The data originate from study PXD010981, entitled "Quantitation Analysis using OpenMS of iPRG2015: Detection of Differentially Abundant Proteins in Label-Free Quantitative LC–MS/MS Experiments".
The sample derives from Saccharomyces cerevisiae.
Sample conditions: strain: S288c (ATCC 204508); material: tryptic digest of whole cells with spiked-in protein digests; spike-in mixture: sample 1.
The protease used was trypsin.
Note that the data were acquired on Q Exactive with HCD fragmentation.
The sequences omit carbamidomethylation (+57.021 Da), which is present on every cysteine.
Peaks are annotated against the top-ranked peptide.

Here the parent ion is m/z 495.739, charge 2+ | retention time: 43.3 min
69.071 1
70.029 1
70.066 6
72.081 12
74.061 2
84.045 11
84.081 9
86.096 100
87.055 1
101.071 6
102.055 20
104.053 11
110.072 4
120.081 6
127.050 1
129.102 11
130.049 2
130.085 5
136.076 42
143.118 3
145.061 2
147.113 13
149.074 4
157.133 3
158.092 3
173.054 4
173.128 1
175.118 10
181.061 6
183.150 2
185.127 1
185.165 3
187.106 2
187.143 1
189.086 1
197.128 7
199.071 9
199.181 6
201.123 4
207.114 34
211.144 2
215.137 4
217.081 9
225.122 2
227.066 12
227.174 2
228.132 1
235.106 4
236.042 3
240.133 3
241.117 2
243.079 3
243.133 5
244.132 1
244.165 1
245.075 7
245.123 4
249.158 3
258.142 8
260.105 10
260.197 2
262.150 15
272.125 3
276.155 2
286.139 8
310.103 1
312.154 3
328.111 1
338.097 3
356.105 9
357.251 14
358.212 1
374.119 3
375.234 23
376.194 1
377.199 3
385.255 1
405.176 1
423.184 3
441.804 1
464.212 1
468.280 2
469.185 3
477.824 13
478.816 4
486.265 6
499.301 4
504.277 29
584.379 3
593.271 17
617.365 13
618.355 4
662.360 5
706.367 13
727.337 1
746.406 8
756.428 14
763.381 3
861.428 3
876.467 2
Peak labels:
  175.118 y1
  262.150 y2
  375.234 y3
  504.277 y4
  617.365 y5
  746.406 y6
  861.428 y7
  245.075 b2
  374.119 b3
  158.092 y1-NH3
  245.123 y2-NH3
  358.212 y3-NH3
  486.265 y4-H2O
  244.132 y4-NH3²⁺
  227.066 b2-H2O
  356.105 b3-H2O
  469.185 b4-H2O
  102.055 a1
  217.081 a2
  84.045 imm(E-H2O)
  86.096 imm(L/I)
Match: EDELELSR
P(correct): 99%
Monoisotopic mass: 989.4666 Da; Cleavages seen: 7 of 7; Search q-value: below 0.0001; Source protein: AP-3 complex subunit delta (APL5, Q08951); Neutral mass: 989.463 Da